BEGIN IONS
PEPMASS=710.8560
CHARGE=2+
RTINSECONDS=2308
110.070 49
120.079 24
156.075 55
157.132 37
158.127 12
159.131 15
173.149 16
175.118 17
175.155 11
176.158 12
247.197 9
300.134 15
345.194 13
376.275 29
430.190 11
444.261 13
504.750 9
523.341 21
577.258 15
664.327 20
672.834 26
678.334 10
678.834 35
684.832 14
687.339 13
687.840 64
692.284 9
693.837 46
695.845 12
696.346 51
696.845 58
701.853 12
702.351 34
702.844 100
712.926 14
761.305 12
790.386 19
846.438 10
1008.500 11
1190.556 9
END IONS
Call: (+229.16)-TEC(+57.02)GLFALGSH - 0.50
Measured neutral mass: 1419.697 Da
Ions assigned:
156.075: y1
110.070: Imm-H
702.351: parent-NH3^2+
120.079: Imm-F
790.386: b5
300.134: y3
701.853: parent-H2O^2+
1008.500: b7

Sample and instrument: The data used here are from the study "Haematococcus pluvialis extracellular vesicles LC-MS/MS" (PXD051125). Recorded for this sample: organism: Haematococcus pluvialis; material: extracellular vesicles from culture medium; treatment: high light (350 µmol/m2/s) and sodium acetate (45 mM) stress; extract: exosome protein extraction kit, tryptic peptides; method: TMT labelling, HPLC fractionation, LC-MS/MS. Peptides were produced with trypsin as the protease.